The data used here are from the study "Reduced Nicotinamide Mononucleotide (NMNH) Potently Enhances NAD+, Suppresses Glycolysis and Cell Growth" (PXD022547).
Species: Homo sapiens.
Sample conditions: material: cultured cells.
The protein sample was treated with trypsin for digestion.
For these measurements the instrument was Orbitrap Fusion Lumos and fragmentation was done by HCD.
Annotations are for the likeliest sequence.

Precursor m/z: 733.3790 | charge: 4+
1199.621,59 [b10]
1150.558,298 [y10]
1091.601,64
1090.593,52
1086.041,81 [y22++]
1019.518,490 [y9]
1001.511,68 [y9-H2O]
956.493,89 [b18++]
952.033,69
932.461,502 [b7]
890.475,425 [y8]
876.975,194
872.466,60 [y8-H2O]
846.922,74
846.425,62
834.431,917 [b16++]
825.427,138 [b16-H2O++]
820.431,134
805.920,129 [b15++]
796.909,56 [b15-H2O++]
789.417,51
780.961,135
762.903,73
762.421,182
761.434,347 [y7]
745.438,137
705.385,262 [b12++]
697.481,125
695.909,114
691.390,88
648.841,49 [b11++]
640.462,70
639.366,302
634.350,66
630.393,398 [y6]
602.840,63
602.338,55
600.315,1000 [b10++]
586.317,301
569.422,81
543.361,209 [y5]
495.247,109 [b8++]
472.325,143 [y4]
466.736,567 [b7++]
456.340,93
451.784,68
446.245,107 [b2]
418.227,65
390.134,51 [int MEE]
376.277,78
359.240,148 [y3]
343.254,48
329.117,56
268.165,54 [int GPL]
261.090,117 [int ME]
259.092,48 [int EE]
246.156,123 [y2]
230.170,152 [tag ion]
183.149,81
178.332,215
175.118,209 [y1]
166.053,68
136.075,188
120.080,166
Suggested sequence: [+229.1629]-TDTGRGN[+0.9840]GPLPLGGSGLMEEMSALLAR
Confidence in the match: 95%
Molecular formula: C120[13C]4H209N34[15N]O42S2
Calculated mass: 2929.4840 Da
Precursor mass error: +1.0 ppm
Protein: Protein enabled homolog (ENAH, Q8N8S7)
Species: Homo sapiens
Precursor neutral mass: 2929.487 Da
Residues the ladder does not order: T1-D2, T3-R5, G6-N7, P9-L10, G13-S15